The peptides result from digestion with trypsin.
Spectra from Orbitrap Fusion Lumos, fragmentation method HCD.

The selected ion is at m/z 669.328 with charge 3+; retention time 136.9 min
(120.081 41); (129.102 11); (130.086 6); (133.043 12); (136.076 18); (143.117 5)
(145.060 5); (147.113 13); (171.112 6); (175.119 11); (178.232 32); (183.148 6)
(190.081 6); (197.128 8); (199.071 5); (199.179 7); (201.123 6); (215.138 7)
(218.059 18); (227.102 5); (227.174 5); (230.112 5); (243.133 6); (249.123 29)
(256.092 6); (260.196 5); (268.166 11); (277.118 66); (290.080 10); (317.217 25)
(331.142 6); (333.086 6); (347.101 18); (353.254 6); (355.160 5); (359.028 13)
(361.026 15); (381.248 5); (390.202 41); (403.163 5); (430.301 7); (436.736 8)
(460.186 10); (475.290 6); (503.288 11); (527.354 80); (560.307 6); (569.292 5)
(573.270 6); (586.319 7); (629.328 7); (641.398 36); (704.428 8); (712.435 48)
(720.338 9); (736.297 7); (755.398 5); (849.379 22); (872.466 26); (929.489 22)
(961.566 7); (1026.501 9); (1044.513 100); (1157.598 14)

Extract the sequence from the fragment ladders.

The precursor at m/z 669.328, charge 3+, has a neutral mass of 2004.962 Da.

Stepping through the y ions from the C-terminus, beginning from water plus a proton (19.018):
y1 147.113: +128.095 = K
y2 260.196: +113.083 = L/I
y3 317.217: +57.021 = G
y4 430.301: +113.084 = L/I
y5 527.354: +97.053 = P
y6 641.398: +114.044 = N
y7 712.435: +71.037 = A
y8 872.466: +160.031 = C(+57.02)
y9 929.489: +57.023 = G
y10 1044.513: +115.024 = possibly D
y11 1157.598: +113.085 = L/I
Spacing between the final y ion and MH+: 848.37 = an unassigned stretch

b ladder, read from the N-terminal end, beginning with a proton (1.007):
b2 277.118: +276.111 = a gap consistent with E + F
b3 390.202: +113.084 = L/I
b4 503.288: +113.086 = L/I
b5 560.307: +57.019 = G
b6 720.338: +160.031 = C(+57.02)
b7 849.379: +129.041 = E

Combined: [276.111 Da]LLGC[Carbamidomethyl]EL[115.024 Da]GC[Carbamidomethyl]ANPLGLK. These steps give only the mass of each gap. L = Leu or Ile.

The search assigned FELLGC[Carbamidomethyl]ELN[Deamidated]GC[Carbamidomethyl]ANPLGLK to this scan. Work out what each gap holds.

Gap 276.111 -> FE (276.111)
Gap 115.024 -> N[Deamidated] (115.027)
The whole peptide comes to 2004.965 Da, against 2004.962 measured.

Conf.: 99%
Peak identities: 147.113 is y1; 260.196 is y2; 317.217 is y3; 430.301 is y4; 527.354 is y5; 641.398 is y6; 712.435 is y7; 872.466 is y8; 436.736 is y8++; 929.489 is y9; 1044.513 is y10; 1157.598 is y11; 277.118 is b2; 390.202 is b3; 503.288 is b4; 560.307 is b5; 720.338 is b6; 849.379 is b7; 129.102 is y1-H2O; 130.086 is y1-NH3; 249.123 is a2; 475.290 is a4; 143.117 is internal LG-CO; 171.112 is internal LG; 199.179 is internal LL-CO; 215.138 is internal EL-CO; 218.059 is internal GC[Carbamidomethyl]; 227.174 is internal LL; 243.133 is internal EL; 268.166 is internal PLG; 290.080 is internal C[Carbamidomethyl]E; 331.142 is internal LGC[Carbamidomethyl]; 333.086 is internal N[Deamidated]GC[Carbamidomethyl]; 347.101 is internal GC[Carbamidomethyl]E; 381.248 is internal PLGL; 403.163 is internal C[Carbamidomethyl]EL; 460.186 is internal LGC[Carbamidomethyl]E; 120.081 is immonium F; 133.043 is immonium C(cam)